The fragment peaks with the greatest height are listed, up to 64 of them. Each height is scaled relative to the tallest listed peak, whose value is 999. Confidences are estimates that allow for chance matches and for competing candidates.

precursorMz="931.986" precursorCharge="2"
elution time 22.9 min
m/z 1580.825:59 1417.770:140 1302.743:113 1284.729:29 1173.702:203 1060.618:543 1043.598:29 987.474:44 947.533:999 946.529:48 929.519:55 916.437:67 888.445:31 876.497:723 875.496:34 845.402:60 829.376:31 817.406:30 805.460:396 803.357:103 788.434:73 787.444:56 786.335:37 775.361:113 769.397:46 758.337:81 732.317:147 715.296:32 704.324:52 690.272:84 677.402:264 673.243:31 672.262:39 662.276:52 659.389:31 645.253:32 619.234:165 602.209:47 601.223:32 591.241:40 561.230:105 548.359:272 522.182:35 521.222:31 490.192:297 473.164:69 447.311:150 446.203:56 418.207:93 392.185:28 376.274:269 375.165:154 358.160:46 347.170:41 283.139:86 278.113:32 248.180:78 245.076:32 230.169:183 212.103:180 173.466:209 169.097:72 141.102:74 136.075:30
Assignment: APNYDELLAAQETAK(+229.16)
Estimated confidence: confident, 99%
Modified residues: a TMT 6/10/11-plex tag on K15
Calculated mass: 1861.9624 Da
Bond coverage: 13 of 14
Protein: Probable endonuclease LCL3 (CTHT_0013430, G0S1F7)
Location: 430-444
Observed mass: 1861.957 Da
Stretches of unproven order: A1-P2
Fragment assignments: 136.075 = Y immonium; 141.102 = a2+; 169.097 = b2+; 212.103 = int. PN; 230.169 = tag ion; 245.076 = int. DE; 278.113 = int. NY; 283.139 = b3+; 358.160 = int. DEL; 375.165 = int. PNY; 376.274 = y1+; 418.207 = a4+; 446.203 = b4+; 447.311 = y2+; 490.192 = int. PNYD; 521.222 = int. YDEL; 522.182 = int. NYDE; 548.359 = y3+; 561.230 = b5+; 619.234 = int. PNYDE; 659.389 = y4-H2O+; 662.276 = a6+; 672.262 = b6-H2O+; 673.243 = b6-NH3+; 677.402 = y4+; 690.272 = b6+; 732.317 = int. PNYDEL; 775.361 = a7+; 786.335 = b7-NH3+; 787.444 = y5-H2O+; 788.434 = y5-NH3+; 803.357 = b7+; 805.460 = y5+; 876.497 = y6+; 888.445 = a8+; 916.437 = b8+; 929.519 = y7-H2O+; 947.533 = y7+; 987.474 = b9+; 1043.598 = y8-NH3+; 1060.618 = y8+; 1173.702 = y9+; 1284.729 = y10-H2O+; 1302.743 = y10+; 1417.770 = y11+; 1580.825 = y12+

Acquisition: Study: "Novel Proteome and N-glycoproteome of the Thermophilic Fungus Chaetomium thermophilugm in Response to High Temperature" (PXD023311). Material from Thermochaetoides thermophila was analysed. The peptides result from digestion with trypsin. Spectra were recorded on Q Exactive Plus using HCD fragmentation.